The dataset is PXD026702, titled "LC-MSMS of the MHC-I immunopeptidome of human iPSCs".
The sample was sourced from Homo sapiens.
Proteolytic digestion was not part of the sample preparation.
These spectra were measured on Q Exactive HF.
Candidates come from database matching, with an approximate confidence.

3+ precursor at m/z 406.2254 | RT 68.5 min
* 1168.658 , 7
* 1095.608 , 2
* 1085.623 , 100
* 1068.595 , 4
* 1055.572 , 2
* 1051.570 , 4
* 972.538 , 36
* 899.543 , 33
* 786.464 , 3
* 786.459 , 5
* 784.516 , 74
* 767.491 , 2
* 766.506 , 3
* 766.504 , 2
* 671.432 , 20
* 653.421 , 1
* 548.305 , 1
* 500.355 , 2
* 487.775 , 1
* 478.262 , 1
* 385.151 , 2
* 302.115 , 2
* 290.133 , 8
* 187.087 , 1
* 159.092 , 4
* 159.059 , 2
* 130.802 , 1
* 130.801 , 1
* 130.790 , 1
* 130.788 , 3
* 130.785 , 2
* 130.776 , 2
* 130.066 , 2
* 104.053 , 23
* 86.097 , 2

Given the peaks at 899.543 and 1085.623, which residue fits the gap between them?
Measured gap 186.080 versus residue mass 186.079: a match to tryptophan (W).

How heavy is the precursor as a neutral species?
(m/z − 1.00728) × 3 = 1215.654 Da.

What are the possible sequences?
1) MWDQRLVRL	0.99

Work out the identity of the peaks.
86.097 (imm L/I); 104.053 (imm M); 159.092 (imm W); 290.133 (a2); 302.115 (internal WD); 500.355 (y4); 767.491 (y6-NH3); 784.516 (y6); 899.543 (y7); 1068.595 (y8-NH3); 1085.623 (y8)